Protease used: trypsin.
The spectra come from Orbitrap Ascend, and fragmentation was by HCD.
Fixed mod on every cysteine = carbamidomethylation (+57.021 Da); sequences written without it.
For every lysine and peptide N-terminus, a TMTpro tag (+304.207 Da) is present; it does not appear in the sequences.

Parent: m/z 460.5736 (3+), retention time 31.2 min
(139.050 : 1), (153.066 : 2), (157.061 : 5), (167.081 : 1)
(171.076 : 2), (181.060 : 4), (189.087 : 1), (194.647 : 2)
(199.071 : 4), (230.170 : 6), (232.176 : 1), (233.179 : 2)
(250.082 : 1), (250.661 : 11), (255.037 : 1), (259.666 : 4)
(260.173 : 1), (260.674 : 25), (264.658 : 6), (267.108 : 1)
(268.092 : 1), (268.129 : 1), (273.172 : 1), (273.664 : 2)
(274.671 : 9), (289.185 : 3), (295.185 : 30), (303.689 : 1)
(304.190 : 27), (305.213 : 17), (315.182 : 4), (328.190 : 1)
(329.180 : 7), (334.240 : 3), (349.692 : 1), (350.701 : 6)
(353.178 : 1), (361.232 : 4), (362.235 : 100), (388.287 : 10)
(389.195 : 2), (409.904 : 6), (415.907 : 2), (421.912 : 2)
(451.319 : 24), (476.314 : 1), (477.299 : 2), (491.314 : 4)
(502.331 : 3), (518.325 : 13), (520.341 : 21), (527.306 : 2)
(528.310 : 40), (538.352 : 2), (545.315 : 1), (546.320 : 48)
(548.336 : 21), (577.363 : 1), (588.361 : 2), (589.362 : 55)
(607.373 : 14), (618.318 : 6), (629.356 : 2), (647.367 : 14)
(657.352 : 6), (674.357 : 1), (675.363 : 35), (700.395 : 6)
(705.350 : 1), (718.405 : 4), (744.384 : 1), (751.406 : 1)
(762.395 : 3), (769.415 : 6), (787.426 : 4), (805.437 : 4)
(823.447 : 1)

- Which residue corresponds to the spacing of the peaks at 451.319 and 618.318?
  The gap equals 166.999 and corresponds to serine (S) with phosphorylation, which has a residue mass of 166.998.

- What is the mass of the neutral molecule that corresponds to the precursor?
  The neutral mass is 1378.699 Da, from (m/z − 1.00728) × 3.

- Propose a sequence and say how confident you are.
  #1 GPSESS(ph)K	99%

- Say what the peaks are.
  255.037 [int(SS(ph))]; 260.674 [y2-H3PO4^2]; 304.190 [y3-H3PO4^2]; 305.213 [cleaved tag]; 334.240 [a1]; 353.178 [y3^2]; 362.235 [b1]; 451.319 [y1]; 518.325 [a3]; 520.341 [y2-H3PO4]; 528.310 [b3-H2O]; 546.320 [b3]; 607.373 [y3-H3PO4]; 618.318 [y2]; 647.367 [a4]; 657.352 [b4-H2O]; 675.363 [b4]; 705.350 [y3]; 744.384 [b5-H2O]; 762.395 [b5]; 823.447 [y5-H3PO4]

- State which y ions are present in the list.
  y1, y2 and y3.

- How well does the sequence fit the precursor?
  We calculate m/z 460.5736, so the error is -0.1 ppm.

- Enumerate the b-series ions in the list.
  b1, b3, b4 and b5.

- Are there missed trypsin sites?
  The peptide contains none.